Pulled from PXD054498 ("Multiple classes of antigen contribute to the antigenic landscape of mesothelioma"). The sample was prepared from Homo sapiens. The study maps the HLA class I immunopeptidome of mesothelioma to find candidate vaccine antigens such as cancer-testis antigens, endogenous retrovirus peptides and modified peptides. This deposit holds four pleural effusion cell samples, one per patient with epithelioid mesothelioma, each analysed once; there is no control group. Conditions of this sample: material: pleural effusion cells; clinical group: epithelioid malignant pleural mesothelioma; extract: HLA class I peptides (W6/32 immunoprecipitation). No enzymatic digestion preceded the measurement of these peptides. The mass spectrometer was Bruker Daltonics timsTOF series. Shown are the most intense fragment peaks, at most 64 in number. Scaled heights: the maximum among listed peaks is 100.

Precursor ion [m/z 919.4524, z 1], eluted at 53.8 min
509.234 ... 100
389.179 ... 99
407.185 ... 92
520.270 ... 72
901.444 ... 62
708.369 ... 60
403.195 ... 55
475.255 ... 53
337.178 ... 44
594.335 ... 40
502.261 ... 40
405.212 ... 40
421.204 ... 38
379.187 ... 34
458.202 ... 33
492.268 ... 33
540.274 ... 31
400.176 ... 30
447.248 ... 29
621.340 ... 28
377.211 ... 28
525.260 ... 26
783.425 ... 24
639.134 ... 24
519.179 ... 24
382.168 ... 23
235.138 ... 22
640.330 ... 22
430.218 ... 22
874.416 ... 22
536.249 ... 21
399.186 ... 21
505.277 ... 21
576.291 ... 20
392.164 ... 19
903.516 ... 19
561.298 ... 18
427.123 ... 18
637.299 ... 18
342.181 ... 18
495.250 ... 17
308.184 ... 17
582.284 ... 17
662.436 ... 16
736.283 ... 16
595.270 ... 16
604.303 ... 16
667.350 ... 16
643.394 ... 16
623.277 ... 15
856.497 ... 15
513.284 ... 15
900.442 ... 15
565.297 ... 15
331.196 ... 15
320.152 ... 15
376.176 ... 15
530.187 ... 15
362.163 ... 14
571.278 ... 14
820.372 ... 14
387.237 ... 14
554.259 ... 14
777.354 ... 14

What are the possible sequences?
#1 VYGSIFSF: confident

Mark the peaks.
400.18 (y3 +FSF), 513.28 (y4 +I), 820.37 (y7 +YGS), 320.15 (b3 +VYG), 407.19 (b4 +S), 520.27 (b5 +I), 667.35 (b6 +F), 382.17 (y3-H2O), 495.25 (y4-H2O), 582.28 (y5-H2O), 389.18 (b4-H2O), 502.26 (b5-H2O), 235.14 (a2), 379.19 (a4), 492.27 (a5), 901.44 (parent-H2O), 405.21 (int. GSIF), 421.20 (int. YGSI)

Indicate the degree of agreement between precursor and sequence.
Expected m/z 919.4560; deviation -3.9 ppm.

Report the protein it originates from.
Cytochrome P450 2U1 (CYP2U1, Q7Z449), residues 113 to 120.

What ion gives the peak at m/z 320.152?
The peak at m/z 320.152 comes from b3, that is, the first 3 residues (VYG), charge 1+.